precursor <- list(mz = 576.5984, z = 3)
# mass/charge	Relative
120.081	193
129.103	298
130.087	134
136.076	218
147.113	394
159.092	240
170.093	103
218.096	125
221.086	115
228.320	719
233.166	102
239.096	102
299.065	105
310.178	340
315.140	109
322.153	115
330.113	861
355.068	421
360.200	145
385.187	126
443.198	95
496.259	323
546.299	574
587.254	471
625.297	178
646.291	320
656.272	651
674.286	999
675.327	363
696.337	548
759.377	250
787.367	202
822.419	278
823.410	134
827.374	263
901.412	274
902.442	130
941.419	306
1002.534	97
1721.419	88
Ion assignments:
129.103  y1-H2O+
130.087  y1-NH3+
136.076  immonium Y
147.113  y1+
159.092  immonium W
310.178  y2+
385.187  b8-H2O++
443.198  b4+
496.259  y3+
587.254  b6+
625.297  y4+
646.291  a7+
656.272  b7-H2O+
674.286  b7+
696.337  y5+
759.377  a8+
787.367  b8+
827.374  y6+
901.412  b9+
941.419  y7+
Top hit: RNDGSGSINMAEWYK
ID confidence: almost certain
Modified residues: none
Elemental formula: C73H110N22O25S
Mass error: +0.0 ppm
Share of listed intensity explained: 58%
Precursor neutral mass: 1726.773 Da

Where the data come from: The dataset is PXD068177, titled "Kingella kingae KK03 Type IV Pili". Species of origin: Kingella kingae PYKK081. Sample details: strain: KK03; genotype: wild type; material: purified type IV pili; medium: chocolate agar. Protein cleavage by trypsin. The peptides were measured on Orbitrap Exploris 480.